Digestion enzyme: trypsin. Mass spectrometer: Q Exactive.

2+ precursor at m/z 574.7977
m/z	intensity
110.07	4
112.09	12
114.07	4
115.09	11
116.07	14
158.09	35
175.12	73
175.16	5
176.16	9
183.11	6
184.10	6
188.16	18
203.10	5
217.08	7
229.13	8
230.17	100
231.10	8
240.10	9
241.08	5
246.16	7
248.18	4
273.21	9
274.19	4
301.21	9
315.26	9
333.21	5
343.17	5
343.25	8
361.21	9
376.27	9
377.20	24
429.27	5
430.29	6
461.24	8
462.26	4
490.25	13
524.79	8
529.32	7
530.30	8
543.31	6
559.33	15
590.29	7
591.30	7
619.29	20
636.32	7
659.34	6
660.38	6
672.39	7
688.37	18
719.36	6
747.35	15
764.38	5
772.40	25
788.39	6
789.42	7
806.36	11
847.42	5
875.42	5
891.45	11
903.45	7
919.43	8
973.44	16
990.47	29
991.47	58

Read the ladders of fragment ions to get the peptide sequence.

Precursor m/z = 574.7977, charge = 2+, neutral mass = 1147.581 Da.

The y ladder begins at 19.018 (water plus a proton) and is read from the C-terminus:
y1 175.12: +156.10 = R
y2 274.19: +99.07 = V
y4 530.30: +256.11 = perhaps Q + Q
y5 659.34: +129.04 = E
y6 788.39: +129.05 = E
Final y -> MH+: 360.20 = M with the terminal +229.16

b series | from N-terminus | start H+ (1.007):
b1 361.21: +360.20 = M with the terminal +229.16
b2 490.25: +129.04 = E
b3 619.29: +129.04 = E
b4 747.35: +128.06 = Q
b5 875.42: +128.07 = Q
Final b -> MH+ less water: 255.16 = a gap consistent with R + V

So the match is [TMT6plex]-MEEQQVR, and its mass works out to 1147.586 Da.

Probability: 99%
Fragment annotation:
  230.17 tag ion
  175.12 y1
  158.09 y1-NH3
  619.29 b3
  747.35 b4
  490.25 b2
  112.09 R-NH3 immonium
  361.21 b1
  530.30 y4
  591.30 a3
  788.39 y6
  659.34 y5
  719.36 a4
  333.21 a1
  875.42 b5
  847.42 a5
  462.26 a2
  274.19 y2